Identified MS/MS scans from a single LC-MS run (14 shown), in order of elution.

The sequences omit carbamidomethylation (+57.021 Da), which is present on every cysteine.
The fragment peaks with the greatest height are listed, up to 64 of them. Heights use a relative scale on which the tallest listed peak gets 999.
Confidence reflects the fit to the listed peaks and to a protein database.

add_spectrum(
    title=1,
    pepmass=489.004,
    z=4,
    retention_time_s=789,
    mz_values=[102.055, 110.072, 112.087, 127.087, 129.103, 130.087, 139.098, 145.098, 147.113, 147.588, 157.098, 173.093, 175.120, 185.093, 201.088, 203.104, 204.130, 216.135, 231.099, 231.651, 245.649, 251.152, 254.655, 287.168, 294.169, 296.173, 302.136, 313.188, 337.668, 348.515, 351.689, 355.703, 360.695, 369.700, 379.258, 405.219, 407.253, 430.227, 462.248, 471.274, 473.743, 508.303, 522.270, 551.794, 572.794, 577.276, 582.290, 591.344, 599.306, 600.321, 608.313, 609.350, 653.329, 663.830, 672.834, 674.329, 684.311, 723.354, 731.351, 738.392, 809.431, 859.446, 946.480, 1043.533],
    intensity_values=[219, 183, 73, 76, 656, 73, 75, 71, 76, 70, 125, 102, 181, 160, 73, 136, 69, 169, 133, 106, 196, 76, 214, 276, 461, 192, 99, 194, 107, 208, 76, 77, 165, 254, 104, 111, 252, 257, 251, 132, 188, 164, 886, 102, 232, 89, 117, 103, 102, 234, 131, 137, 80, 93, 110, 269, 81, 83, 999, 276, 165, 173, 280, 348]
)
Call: RHLTTEATPSKGPDTWR
ID confidence: very high, 99%
Intensity explained: 82%
Bonds covered: 14 of 16
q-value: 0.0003
Peak annotations: y6 (731.35); y9^2+ (522.27); b2 (294.17); y9 (1043.53); y8 (946.48); b6 (738.39); y5 (674.33); y7^2+ (430.23); b6^2+ (369.70); b3 (407.25); y3 (462.25); y10^2+ (572.79); E immonium (102.06); b4^2+ (254.66); y9^3+ (348.52); b4-18^2+ (245.65); PSK internal (313.19); b5-18^2+ (296.17); y8^2+ (473.74); H immonium (110.07); y1 (175.12); y7 (859.45); SK internal (216.14); b6-18^2+ (360.70); b7 (809.43); b4 (508.30); PS internal (185.09); b5 (609.35); TT internal (203.10); TE internal (231.10); y11^2+ (608.31); PS-28 internal (157.10); PSKGPD internal (582.29); b7^2+ (405.22); y12^2+ (672.83); y5^2+ (337.67); a3 (379.26); b5-18 (591.34); y11-18^2+ (599.31); AT internal (173.09); TEA internal (302.14); y12-18^2+ (663.83); y4 (577.28); y13^2+ (723.35); HL internal (251.15); R-17 immonium (112.09); EA internal (201.09); AT-28 internal (145.10); b2^2+ (147.59); b3^2+ (204.13)

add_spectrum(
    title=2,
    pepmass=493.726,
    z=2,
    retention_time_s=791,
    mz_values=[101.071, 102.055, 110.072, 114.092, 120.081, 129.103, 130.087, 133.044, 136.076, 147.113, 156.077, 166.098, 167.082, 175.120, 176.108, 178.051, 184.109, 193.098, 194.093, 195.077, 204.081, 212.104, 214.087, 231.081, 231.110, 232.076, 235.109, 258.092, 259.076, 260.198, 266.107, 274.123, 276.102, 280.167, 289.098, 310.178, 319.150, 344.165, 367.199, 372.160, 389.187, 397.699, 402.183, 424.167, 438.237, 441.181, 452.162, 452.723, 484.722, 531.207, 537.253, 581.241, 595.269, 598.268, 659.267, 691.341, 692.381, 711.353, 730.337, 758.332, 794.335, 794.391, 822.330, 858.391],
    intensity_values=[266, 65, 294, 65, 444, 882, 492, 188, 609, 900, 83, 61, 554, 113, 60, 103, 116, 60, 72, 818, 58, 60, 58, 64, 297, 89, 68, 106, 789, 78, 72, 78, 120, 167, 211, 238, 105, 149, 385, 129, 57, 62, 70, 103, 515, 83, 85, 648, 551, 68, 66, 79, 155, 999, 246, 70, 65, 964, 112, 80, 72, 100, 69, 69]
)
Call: QM(+15.99)ICAGYK
ID confidence: very high, 99%
Intensity explained: 63%
Bonds covered: 7 of 7
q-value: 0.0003
Peak annotations: y5 (598.27); y6 (711.35); y1 (147.11); y1-18 (129.10); b2-17 (259.08); Y immonium (136.08); prec-18^2+ (484.72); y4 (438.24); y1-17 (130.09); y3 (367.20); a1 (101.07); b6-18 (659.27); y2 (310.18); CAG internal (289.10); C(cam) immonium (133.04); b3-17 (372.16); b2 (276.10); b2-18 (258.09); y7-64 (794.39); CA internal (232.08); CAGY internal (452.16); y5-17 (581.24); IC internal (274.12); ICAG internal (402.18); b7-18 (822.33); y7 (858.39); b4-18 (531.21); b2-64 (212.10); CA-28 internal (204.08); b3 (389.19)

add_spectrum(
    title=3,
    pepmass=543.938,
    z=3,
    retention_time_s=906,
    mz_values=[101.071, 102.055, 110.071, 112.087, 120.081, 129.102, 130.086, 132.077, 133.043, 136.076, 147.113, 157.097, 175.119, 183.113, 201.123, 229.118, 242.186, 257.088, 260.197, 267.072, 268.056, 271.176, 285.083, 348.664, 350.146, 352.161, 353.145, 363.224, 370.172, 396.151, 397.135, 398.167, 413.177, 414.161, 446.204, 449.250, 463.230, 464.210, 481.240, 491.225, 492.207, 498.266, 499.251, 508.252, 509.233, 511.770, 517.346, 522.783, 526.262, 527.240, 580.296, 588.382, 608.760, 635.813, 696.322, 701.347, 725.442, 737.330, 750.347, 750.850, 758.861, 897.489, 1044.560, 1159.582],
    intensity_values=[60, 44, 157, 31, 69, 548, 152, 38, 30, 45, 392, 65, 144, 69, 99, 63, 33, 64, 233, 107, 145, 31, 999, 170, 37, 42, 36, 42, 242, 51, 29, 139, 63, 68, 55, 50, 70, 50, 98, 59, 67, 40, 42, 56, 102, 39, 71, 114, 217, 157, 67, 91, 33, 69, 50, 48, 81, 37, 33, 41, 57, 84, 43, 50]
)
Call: LDNQDFGDHATLKR
ID confidence: very high, 99%
Intensity explained: 24%
Bonds covered: 9 of 13
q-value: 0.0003
Peak annotations: H immonium (110.07); y1 (175.12); y9^2+ (522.78); a2 (201.12); y5 (588.38); y8 (897.49); y6 (725.44); y4 (517.35); y11-17^2+ (635.81); F immonium (120.08); y10^2+ (580.30); b2 (229.12); Q immonium (101.07); y13^2+ (758.86); y8^2+ (449.25); y10 (1159.58); y12^2+ (701.35); y9 (1044.56); y6^2+ (363.22); y13-17^2+ isotope (750.85); y13-17^2+ (750.35); R-17 immonium (112.09)

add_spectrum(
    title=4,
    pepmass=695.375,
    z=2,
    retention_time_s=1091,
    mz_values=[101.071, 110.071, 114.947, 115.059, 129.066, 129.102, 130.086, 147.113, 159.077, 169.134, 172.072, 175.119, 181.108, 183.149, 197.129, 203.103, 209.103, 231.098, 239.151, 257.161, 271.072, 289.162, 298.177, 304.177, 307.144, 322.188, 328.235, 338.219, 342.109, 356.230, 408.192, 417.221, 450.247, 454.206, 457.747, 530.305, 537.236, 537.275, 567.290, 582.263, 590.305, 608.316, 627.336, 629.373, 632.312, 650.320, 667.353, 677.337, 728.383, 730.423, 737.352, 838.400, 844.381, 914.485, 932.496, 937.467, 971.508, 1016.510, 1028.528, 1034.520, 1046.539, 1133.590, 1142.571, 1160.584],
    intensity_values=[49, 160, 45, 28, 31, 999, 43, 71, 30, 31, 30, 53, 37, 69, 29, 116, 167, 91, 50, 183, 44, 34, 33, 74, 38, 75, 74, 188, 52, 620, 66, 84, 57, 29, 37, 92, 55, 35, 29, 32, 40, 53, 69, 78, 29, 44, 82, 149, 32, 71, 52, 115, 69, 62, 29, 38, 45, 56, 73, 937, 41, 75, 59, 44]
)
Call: GAKVPVTSLETCK
ID confidence: very high, 99%
Intensity explained: 65%
Bonds covered: 11 of 12
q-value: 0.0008
Peak annotations: y1-18 (129.10); y9 (1034.52); b4 (356.23); b4-18 (338.22); b3 (257.16); ET-28 internal (203.10); y7 (838.40); ET internal (231.10); y10 (1133.59); a4 (328.24); y1 (147.11); PVTSLE internal (627.34); y3 (408.19); y9-18 (1016.51); y4 (537.24); y6 (737.35); b3-18 (239.15); a2 (101.07); y5 (650.32); y1-17 (130.09); y2 (307.14); y8 (937.47); PVT internal (298.18); b2 (129.07); VP-28 internal (169.13); VP internal (197.13); y5-18 (632.31)

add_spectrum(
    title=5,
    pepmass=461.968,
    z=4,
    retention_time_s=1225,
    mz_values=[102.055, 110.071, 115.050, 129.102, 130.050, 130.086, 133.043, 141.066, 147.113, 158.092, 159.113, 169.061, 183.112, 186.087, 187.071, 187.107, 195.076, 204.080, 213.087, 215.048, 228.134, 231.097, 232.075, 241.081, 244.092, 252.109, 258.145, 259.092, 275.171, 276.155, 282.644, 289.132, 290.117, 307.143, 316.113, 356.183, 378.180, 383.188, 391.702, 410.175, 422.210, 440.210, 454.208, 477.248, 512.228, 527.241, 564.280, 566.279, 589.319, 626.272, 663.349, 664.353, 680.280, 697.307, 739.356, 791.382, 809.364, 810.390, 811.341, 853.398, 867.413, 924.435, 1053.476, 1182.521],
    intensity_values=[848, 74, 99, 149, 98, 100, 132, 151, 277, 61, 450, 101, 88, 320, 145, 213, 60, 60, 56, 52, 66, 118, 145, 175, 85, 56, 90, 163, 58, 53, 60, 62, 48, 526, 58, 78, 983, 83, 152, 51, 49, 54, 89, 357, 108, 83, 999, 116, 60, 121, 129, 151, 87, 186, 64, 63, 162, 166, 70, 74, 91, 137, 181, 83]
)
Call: ANLM(+15.99)HNLGGEEVSVACK
ID confidence: high, 90%
Intensity explained: 81%
Bonds covered: 12 of 16
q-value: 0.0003
Peak annotations: y5 (564.28); y3 (378.18); E immonium (102.06); y2 (307.14); VS-28 internal (159.11); y4 (477.25); b2 (186.09); y1 (147.11); VS internal (187.11); b6 (697.31); b10 (1053.48); EE-18 internal (241.08); b7 (810.39); EE internal (259.09); y1-18 (129.10); GE internal (187.07); AC internal (232.08); b9 (924.44); C(cam) immonium (133.04); y6 (663.35); EE-28 internal (231.10); NLM(+15.99)H internal (512.23); b2-17 (169.06); y1-17 (130.09); GG internal (115.05); b8 (867.41); SVA internal (258.15); b9-17^2+ (454.21); b6-17 (680.28); GGE internal (244.09); b11 (1182.52); b10^2+ (527.24); H immonium (110.07); NL internal (228.13); y2-18 (289.13); a2 (158.09); y5^2+ (282.64); AC-28 internal (204.08); GEE internal (316.11); HN internal (252.11); y2-17 (290.12)

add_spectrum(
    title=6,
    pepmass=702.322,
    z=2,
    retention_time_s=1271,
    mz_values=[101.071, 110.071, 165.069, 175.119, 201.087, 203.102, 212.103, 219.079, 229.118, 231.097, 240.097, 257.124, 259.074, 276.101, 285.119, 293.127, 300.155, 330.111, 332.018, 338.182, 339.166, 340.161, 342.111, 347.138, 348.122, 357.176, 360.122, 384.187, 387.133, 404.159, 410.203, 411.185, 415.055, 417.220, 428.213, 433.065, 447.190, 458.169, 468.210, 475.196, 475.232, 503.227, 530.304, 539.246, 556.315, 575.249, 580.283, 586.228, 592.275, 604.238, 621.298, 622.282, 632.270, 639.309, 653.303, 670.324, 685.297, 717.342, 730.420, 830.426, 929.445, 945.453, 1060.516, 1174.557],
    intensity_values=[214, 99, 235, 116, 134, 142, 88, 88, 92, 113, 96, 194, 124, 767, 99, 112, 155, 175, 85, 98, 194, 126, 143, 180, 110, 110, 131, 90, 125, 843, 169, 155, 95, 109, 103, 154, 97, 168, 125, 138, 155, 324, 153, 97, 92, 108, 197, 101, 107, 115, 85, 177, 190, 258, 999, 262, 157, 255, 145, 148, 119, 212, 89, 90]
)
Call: (-17.03)-QTM(+15.99)VDLHNQYR
ID confidence: high, 90%
Intensity explained: 17%
Bonds covered: 7 of 10
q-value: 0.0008
Peak annotations: prec-64^2+ (670.32); y5 (717.34); Q immonium (101.07); y7 (945.45); y4 (580.28); y6 (830.43); b3-18 (342.11); b3 (360.12); y1 (175.12); H immonium (110.07); y2 (338.18)

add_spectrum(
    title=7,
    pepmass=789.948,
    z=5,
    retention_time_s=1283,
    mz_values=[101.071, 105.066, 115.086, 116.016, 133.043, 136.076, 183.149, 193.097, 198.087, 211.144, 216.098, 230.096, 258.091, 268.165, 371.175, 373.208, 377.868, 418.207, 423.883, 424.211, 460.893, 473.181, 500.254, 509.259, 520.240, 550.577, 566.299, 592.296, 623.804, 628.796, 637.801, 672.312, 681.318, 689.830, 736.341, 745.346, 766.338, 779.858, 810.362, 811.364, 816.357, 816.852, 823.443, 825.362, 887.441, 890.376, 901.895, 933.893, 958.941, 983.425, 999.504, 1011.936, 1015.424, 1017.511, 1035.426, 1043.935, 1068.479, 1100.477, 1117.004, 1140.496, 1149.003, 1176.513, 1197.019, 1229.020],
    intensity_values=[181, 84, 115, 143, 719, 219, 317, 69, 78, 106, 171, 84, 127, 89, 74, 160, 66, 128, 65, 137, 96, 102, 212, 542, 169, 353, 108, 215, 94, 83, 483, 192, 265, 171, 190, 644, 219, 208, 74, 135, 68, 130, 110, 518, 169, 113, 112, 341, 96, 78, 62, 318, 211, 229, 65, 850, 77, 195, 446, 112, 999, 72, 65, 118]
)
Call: GRKPYQEGTPCSQCPLGYSCENSLCEPM(+15.99)RNPEK
ID confidence: high, 90%
Intensity explained: 85%
Bonds covered: 14 of 32
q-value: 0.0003
Peak annotations: y19^2+ (1149.00); y17^2+ (1043.94); C(cam) immonium (133.04); b13^2+ (745.35); b9^2+ (509.26); b14^2+ (825.36); b11^2+ (637.80); y19-64^2+ (1117.00); b14^3+ (550.58); y15^2+ (933.89); y17-64^2+ (1011.94); PL-28 internal (183.15); b12^2+ (681.32); b9 (1017.51); y19^3+ (766.34); Y immonium (136.08); b9-18^2+ (500.25); y16^2+ (1015.42); y18^2+ (1100.48); b12-18^2+ (672.31); b13-18^2+ (736.34); Q immonium (101.07); SQ internal (216.10); y7 (887.44); y3 (373.21); b14-17^2+ (816.85); PC internal (258.09); y20^2+ (1229.02); y14^2+ (890.38); y15-64^2+ (901.90); y19-17^2+ (1140.50); y7-64 (823.44); PL internal (211.14); PCSQ internal (473.18); b17^2+ (958.94); PLG internal (268.17); PC-28 internal (230.10); b11-18^2+ (628.80); SQ-18 internal (198.09); y16-64^2+ (983.43); y18-64^2+ (1068.48); y13^2+ (810.36); CPL internal (371.18); y9 (1176.51); b14-18^2+ (816.36); y17-17^2+ (1035.43); y20-64^2+ (1197.02); b9-18 (999.50)

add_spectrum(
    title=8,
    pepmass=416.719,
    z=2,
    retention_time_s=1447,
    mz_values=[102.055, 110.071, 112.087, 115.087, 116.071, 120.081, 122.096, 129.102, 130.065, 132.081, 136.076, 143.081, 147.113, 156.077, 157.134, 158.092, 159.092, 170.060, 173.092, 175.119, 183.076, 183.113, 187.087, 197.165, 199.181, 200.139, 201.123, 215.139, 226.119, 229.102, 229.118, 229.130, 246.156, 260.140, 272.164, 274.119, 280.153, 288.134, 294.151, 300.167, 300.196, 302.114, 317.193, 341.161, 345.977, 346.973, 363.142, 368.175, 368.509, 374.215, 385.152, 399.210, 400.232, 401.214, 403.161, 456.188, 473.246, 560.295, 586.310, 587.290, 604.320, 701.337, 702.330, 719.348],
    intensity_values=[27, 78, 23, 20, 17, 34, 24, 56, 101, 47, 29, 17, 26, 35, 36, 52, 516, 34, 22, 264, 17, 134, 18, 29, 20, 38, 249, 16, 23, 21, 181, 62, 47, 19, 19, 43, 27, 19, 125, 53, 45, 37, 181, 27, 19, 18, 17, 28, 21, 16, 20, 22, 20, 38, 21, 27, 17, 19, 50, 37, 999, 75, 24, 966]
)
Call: IDWTAAR
ID confidence: high, 95%
Intensity explained: 77%
Bonds covered: 5 of 6
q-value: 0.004
Peak annotations: y5 (604.32); y6 (719.35); W immonium (159.09); y1 (175.12); a2 (201.12); b2 (229.12); y3 (317.19); y5-17^2+ (294.15); y6-18 (701.34); y2-17 (229.13); y3-17 (300.17); y1-17 (158.09); y5-18 (586.31); y2 (246.16); DW-28 internal (274.12); y4-17 (401.21); DW internal (302.11); R-17 immonium (112.09); TA internal (173.09); DWT internal (403.16); y4-18 (400.23); AA-28 internal (115.09); DWT-18 internal (385.15); WT-28 internal (260.14); WT internal (288.13); AA internal (143.08)

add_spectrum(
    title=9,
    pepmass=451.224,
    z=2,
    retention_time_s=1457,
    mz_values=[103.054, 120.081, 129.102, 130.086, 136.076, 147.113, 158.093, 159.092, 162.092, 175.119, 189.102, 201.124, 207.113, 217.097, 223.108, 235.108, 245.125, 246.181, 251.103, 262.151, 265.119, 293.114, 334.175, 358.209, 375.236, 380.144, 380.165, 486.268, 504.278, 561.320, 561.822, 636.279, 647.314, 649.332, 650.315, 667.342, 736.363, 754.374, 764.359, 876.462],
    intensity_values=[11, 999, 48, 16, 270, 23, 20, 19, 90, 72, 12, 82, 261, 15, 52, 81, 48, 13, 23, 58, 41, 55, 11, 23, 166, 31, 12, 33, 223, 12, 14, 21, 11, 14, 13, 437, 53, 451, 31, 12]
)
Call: FSYEISR
ID confidence: very high, 99%
Intensity explained: 91%
Bonds covered: 6 of 6
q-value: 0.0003
Peak annotations: F immonium (120.08); y6 (754.37); y5 (667.34); Y immonium (136.08); a2 (207.11); y4 (504.28); y3 (375.24); IS internal (201.12); b2 (235.11); y1 (175.12); y2 (262.15); YE internal (293.11); y6-18 (736.36); SY-28 internal (223.11); y2-17 (245.13); YE-28 internal (265.12); y4-18 (486.27); SYE internal (380.14); y3-17 (358.21); SY internal (251.10); y1-17 (158.09); b2-18 (217.10); y5-18 (649.33); y5-17 (650.32); b3-18 (380.17); y5^2+ (334.18)

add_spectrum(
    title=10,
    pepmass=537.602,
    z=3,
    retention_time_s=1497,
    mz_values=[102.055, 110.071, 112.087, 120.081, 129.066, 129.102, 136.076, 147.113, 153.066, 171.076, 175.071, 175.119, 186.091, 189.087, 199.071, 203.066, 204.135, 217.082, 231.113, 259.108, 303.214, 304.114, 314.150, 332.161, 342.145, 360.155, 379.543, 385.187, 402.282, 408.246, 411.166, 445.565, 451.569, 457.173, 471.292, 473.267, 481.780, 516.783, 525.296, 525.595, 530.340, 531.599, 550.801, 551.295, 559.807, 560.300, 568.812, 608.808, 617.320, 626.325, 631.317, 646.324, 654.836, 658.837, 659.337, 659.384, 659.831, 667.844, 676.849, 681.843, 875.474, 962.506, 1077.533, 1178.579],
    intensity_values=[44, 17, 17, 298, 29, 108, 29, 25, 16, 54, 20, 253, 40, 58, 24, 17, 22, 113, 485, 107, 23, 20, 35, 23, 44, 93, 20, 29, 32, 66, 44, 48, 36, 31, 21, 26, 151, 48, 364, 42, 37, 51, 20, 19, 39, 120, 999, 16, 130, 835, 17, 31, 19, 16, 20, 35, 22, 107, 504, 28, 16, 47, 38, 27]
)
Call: (-17.03)-QFTDSSFREQVKR
ID confidence: very high, 99%
Intensity explained: 85%
Bonds covered: 11 of 12
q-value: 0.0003
Peak annotations: y9^2+ (568.81); y10^2+ (626.33); y11^2+ (676.85); a2 (231.11); y8^2+ (525.30); F immonium (120.08); y1 (175.12); y7^2+ (481.78); y10-18^2+ (617.32); y9-17^2+ (560.30); TD internal (217.08); b2 (259.11); y11-18^2+ (667.84); b3 (360.16); y6^2+ (408.25); TD-28 internal (189.09); prec-18^3+ (531.60); y8-17^2+ (516.78); b3-18 (342.15); E immonium (102.06); y9-18^2+ (559.81); y4 (530.34); y11^3+ (451.57); y5 (659.38); y3 (402.28); b4-18 (457.17); y7-17^2+ (473.27); TD-18 internal (199.07); a3 (332.16); y2 (303.21); SS internal (175.07); TDS internal (304.11); DS internal (203.07); R-17 immonium (112.09)

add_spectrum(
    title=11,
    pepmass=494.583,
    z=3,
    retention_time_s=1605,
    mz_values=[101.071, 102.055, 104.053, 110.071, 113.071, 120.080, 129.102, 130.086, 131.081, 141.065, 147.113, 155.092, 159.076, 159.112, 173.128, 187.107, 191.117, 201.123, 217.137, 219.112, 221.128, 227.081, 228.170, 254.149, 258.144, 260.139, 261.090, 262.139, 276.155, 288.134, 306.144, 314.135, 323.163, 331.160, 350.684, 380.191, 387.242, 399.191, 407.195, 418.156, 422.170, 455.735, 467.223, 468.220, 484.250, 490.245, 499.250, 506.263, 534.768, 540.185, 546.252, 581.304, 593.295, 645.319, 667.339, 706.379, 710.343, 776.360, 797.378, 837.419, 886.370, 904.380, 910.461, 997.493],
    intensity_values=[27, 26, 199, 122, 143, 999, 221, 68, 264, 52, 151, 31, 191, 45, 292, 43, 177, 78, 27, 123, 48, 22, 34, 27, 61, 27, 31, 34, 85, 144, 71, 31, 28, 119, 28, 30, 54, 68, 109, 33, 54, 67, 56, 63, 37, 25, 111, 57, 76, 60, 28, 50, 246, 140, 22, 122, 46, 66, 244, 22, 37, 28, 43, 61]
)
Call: VKSSQDMLSVMEK
ID confidence: very high, 99%
Intensity explained: 28%
Bonds covered: 8 of 12
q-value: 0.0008
Peak annotations: y5 (593.30); y1-18 (129.10); M immonium (104.05); y1 (147.11); b6 (645.32); y6 (706.38); y3 (407.20); y2 (276.16); y1-17 (130.09); b7 (776.36); y2-18 (258.14); y4 (506.26); b2 (228.17); SSQD internal (418.16); b6^2+ (323.16); Q immonium (101.07); E immonium (102.06); y7 (837.42)

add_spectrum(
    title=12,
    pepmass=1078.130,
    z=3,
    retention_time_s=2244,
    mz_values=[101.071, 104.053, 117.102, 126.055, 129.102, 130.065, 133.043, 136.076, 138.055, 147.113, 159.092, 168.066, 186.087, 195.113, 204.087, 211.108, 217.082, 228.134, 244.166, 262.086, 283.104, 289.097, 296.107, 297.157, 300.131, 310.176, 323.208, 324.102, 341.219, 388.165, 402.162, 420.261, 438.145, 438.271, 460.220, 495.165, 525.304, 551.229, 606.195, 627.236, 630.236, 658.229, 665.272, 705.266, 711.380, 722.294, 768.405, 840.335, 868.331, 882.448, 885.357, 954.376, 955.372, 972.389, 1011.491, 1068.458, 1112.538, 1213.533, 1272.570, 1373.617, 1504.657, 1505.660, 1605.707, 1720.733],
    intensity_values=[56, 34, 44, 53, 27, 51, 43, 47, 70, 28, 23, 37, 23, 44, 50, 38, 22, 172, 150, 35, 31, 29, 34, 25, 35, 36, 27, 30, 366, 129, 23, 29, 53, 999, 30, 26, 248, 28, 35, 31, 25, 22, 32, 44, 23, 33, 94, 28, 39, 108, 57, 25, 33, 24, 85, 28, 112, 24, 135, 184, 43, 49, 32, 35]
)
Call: VQCYNGYSLQNGQDTMTCTENGWSPPPK
ID confidence: very high, 99%
Intensity explained: 86%
Bonds covered: 23 of 27
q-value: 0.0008
Peak annotations: y4 (438.27); y3 (341.22); y5 (525.30); y12 (1373.62); b2 (228.13); y2 (244.17); y11 (1272.57); b3 (388.17); y10 (1112.54); y8 (882.45); y7 (768.41); y9 (1011.49); b7 (885.36); Q immonium (101.07); CYN internal (438.15); y13 isotope (1505.66); Y immonium (136.08); b6-17 (705.27); PP internal (195.11); C(cam) immonium (133.04); y13 (1504.66); b7-17 (868.33); b2-17 (211.11); TC internal (262.09); y15 (1720.73); QNG internal (300.13); CY-28 internal (296.11); M immonium (104.05); b6 (722.29); b5 (665.27); y14 (1605.71); CY internal (324.10); y4-18 (420.26); QC internal (289.10); b4 (551.23); y1 (147.11); y1-18 (129.10); y3-18 (323.21); CYNG internal (495.17); b8-18 (954.38); b8 (972.39); b10 (1213.53); GQ internal (186.09); W immonium (159.09); GQDT internal (402.16); y6 (711.38); DT internal (217.08)

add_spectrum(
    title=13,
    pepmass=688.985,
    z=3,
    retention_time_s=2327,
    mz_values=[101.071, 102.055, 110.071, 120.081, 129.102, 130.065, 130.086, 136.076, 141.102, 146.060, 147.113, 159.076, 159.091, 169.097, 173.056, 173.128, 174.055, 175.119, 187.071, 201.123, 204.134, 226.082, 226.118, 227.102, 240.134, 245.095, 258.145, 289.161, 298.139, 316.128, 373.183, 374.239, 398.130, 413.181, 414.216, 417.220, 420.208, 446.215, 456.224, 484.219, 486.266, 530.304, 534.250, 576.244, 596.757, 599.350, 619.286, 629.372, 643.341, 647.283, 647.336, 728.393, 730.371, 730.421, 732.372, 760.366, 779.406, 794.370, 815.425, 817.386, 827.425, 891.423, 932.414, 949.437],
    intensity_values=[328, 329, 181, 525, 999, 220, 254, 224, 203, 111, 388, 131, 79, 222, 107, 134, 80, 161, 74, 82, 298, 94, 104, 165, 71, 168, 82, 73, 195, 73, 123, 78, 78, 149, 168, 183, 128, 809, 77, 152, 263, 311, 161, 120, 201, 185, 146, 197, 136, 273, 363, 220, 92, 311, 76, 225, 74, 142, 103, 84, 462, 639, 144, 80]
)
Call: APEWYIGDQNPM(+15.99)LNSEGK
ID confidence: very high, 99%
Intensity explained: 60%
Bonds covered: 14 of 17
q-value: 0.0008
Peak annotations: y1-18 (129.10); y8^2+ (446.22); y8 (891.42); y8-64 (827.43); y1 (147.11); y6 (647.34); E immonium (102.06); Q immonium (101.07); y2 (204.13); b5 (647.28); y1-17 (130.09); b6 (760.37); Y immonium (136.08); b2 (169.10); a2 (141.10); b3 (298.14); y8-64^2+ (414.22); y5 (534.25); b4 (484.22); PEW internal (413.18); a5 (619.29); b8 (932.41); y7 (794.37); y4 (420.21); PEWY internal (576.24); y7-64 (730.37); b7 (817.39); W immonium (159.09); a4 (456.22); a6 (732.37)

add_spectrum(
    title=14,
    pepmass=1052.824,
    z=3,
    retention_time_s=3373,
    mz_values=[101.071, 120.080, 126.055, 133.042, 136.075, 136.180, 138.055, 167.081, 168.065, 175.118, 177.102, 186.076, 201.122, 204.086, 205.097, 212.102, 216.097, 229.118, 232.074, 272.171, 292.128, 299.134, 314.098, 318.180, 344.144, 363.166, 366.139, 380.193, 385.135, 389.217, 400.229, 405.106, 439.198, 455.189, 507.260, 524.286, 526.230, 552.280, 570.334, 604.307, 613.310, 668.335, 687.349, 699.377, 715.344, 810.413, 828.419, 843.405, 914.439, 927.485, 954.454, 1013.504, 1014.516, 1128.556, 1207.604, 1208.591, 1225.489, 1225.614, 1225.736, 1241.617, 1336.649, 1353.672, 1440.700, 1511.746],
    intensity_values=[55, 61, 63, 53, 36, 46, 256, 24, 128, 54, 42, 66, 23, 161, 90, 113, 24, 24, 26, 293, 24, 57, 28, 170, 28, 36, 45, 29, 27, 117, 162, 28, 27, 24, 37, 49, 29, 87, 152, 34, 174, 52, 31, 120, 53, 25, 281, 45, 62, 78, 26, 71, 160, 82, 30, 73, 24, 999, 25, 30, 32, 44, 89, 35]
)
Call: GFLAYYQAVDLDECASQPNSVEEGLQPR
ID confidence: very high, 99%
Intensity explained: 80%
Bonds covered: 21 of 27
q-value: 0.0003
Peak annotations: y11 (1225.61); y2 (272.17); y7 (828.42); y11^2+ (613.31); b3 (318.18); y3 (400.23); y9 (1014.52); y5 (570.33); y6 (699.38); b4 (389.22); PN internal (212.10); b2 (205.10); y13 (1440.70); b5 (552.28); y8 (927.49); y11-17 (1208.59); b9 (1013.50); b8 (914.44); F immonium (120.08); PNS internal (299.13); Q immonium (101.07); y1 (175.12); b6 (715.34); C(cam) immonium (133.04); y12-18^2+ (668.34); a5 (524.29); b7 (843.41); y12 (1353.67); a2 (177.10); Y immonium (136.08); YQA internal (363.17); y14 (1511.75); y11-18^2+ (604.31); y12-17 (1336.65); a6 (687.35); b11 (1241.62); y11-18 (1207.60); AYYQ internal (526.23); DLD internal (344.14); DEC internal (405.11); CA internal (232.07); y7-18 (810.41); YQ internal (292.13); YYQ internal (455.19); SQ internal (216.10); DL internal (229.12); DL-28 internal (201.12)

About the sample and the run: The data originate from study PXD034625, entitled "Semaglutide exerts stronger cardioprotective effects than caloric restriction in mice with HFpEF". Biological source: Mus musculus. Aged female mice were fed a high-fat diet with angiotensin II infusion to model HFpEF, then treated with semaglutide, vehicle or pair feeding, and compared with chow controls. Left ventricle and plasma proteomes were measured. Proteins from plasma digested with trypsin, peptides fractionated offline (Dionex Ultimate 3000), separated by Easy-nLC 1200 and measured on Orbitrap Exploris 480 or Q Exactive HF; DDA library runs, DIA for samples. The sample: material: blood plasma. Enzyme: trypsin. Fragmented by HCD.